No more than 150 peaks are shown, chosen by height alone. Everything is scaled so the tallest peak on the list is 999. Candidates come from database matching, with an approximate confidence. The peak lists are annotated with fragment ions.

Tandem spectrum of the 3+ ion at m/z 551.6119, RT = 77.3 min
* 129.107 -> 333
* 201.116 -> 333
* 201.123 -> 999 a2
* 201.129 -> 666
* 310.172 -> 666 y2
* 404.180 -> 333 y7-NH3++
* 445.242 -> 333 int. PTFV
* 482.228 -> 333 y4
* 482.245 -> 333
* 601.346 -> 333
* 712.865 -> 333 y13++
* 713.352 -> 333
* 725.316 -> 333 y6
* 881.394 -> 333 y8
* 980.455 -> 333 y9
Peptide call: DIPTFVVGVNEGDYK
Match confidence: fairly high, 90%
Mods: none
Monoisotopic mass: 1651.8094 Da
Error: +2.7 ppm
Protein's organism: Chlamydomonas reinhardtii
Order taken from the database: D1-I2, P3-V6, G8-V9, N10-E11, G12-D13, Y14-K15

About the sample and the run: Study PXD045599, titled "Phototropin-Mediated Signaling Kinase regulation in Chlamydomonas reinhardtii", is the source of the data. This sample is of Chlamydomonas reinhardtii origin. Phosphoproteomics of Chlamydomonas reinhardtii wild type and phototropin mutant cells to find kinases in the phototropin signaling pathway. Cells were dark acclimated and then exposed to blue light. Digested with trypsin. Instrument | TripleTOF 5600.